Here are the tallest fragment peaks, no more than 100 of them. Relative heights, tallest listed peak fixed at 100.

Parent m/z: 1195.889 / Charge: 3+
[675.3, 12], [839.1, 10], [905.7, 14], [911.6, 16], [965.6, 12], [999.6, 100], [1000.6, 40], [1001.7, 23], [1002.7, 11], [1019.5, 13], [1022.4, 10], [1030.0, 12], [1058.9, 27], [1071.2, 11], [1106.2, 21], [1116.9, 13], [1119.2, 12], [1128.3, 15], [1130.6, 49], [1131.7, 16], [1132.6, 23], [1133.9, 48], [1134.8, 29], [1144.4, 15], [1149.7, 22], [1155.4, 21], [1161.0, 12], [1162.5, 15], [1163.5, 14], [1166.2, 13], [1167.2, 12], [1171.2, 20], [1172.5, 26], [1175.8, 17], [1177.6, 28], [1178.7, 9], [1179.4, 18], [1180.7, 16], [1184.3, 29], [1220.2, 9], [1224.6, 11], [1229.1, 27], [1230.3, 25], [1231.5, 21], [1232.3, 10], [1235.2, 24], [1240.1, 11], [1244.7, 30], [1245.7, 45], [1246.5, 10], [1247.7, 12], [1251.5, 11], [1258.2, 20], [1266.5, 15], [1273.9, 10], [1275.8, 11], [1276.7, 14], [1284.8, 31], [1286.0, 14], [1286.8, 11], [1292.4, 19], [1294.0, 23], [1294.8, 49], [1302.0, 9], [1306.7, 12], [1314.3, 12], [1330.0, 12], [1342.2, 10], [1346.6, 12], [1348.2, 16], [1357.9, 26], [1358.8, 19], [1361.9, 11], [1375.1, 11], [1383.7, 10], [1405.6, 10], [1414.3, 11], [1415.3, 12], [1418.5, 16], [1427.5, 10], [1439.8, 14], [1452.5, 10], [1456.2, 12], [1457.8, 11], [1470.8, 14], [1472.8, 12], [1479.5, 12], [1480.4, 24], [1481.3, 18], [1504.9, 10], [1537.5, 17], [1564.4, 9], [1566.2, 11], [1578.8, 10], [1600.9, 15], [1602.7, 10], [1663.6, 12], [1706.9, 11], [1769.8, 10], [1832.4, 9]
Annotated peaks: y5+ = 675.3; y8+ = 999.6; y9+ = 1130.6; y10+ = 1244.7; y11+ = 1357.9; y12+ = 1470.8; y23++ = 1415.3; y24++ = 1479.5; y26++ = 1600.9; b9+ = 1019.5; b15++ = 839.1; b18++ = 1058.9; b25++ = 1456.2; b11-NH3+ = 1245.7; y8+ isotope = 1000.6; y9+ isotope = 1131.7; b11-NH3+ isotope = 1246.5; y11+ isotope = 1358.8
Shortlist: {"ADAQQN[Deamidated]KFN[Deamidated]KDQQSAFYEILNMPNLNEEQR": 0.30, "ADAQQ[Deamidated]NKFN[Deamidated]KDQQSAFYEILNMPNLNEEQR": 0.10, "ADAQQNKFN[Deamidated]KDQQSAFYEILN[Deamidated]MPNLNEEQR": 0.05, "ADAQQNKFN[Deamidated]KDQQ[Deamidated]SAFYEILNMPNLNEEQR": 0.05}

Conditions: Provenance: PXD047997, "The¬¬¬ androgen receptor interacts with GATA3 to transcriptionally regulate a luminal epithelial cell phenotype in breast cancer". Sampled organism(s): Homo sapiens. Experimental condition: material: breast cancer cell line chromatin; extract: chromatin immunoprecipitation (RIME). Protein digestion was performed with trypsin. Note that the data were acquired on LTQ Orbitrap Velos with CID fragmentation. MS2 resolution: low (0.5 m/z tolerance).